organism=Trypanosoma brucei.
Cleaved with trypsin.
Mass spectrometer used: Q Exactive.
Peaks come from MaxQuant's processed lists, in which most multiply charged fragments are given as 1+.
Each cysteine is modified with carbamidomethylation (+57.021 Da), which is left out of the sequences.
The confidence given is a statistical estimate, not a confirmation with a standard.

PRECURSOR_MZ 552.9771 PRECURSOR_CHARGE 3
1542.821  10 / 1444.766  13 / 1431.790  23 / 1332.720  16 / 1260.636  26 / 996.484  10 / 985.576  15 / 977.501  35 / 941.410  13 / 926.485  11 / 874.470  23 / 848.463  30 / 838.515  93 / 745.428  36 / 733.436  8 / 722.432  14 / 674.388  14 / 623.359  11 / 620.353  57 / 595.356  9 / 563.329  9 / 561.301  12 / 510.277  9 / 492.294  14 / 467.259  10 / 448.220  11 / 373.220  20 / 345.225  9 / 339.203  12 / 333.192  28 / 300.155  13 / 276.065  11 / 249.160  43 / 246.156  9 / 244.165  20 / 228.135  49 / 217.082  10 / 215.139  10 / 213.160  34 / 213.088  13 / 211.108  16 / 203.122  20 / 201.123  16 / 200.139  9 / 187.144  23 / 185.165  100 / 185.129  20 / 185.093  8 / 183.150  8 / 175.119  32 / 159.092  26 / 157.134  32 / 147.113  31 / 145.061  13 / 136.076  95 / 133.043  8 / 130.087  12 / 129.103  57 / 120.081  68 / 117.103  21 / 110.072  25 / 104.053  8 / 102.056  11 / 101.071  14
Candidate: LVAIDCFPLQQKPK (0.90)
Modified residues: only the fixed ones
Formula: C76H125N19O20S
Monoisotopic mass: 1655.9069 Da
Precursor mass error: +1.6 ppm
Explained intensity: 36%
Backbone bonds with an ion: 6 of 13
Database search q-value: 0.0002
Organism: Trypanosoma brucei
Neutral mass: 1655.909 Da
Matched peaks: 147.113: y(1)+ +K; 244.165: y(2)+ +P; 838.515: y(7)+; 985.576: y(8)+ +F; 1260.636: y(10)+ +DC; 1444.766: y(12)+ +AI; 213.160: b(2)+ +LV; 129.103: y(1)-H2O+; 130.087: y(1)-NH3+; 185.165: a(2)+; 300.155: AID internal; 339.203: PLQ internal; 467.259: PLQQ internal; 595.356: PLQQK internal; 101.071: Imm-Q; 120.081: Imm-F; 133.043: Imm-C(cam)